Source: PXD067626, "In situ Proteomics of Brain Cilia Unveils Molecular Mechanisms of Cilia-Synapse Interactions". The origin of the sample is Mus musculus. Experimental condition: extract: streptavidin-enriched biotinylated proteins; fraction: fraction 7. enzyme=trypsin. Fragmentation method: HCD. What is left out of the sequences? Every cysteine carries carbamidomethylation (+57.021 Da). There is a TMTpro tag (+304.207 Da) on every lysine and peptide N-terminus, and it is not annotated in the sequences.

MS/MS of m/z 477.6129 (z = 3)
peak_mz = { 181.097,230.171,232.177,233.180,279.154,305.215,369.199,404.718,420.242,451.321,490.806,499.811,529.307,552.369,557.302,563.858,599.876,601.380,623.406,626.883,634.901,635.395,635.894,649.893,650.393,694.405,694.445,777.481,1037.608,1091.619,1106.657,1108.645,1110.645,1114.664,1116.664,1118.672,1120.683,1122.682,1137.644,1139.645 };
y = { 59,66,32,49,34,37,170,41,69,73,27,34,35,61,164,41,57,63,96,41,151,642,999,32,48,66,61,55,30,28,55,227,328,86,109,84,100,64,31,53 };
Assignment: DHPT(-h2o)AATK
Certainty: 0.90
Modifications: dehydration on T4 | Formula: C51[13C]14H105N13[15N]4O18 | Theoretical neutral mass: 1429.8175 Da | Precursor error: -0.4 ppm | Neutral mass: 1429.817 Da | Stretches of unproven order: none
Annotated peaks: 451.321 y1, 552.369 y2, 623.406 y3, 694.445 y4, 777.481 y5, 420.242 b1, 557.302 b2, 279.154 b2++, 369.199 b4++, 404.718 b5++, 529.307 a2, 305.215 intact tag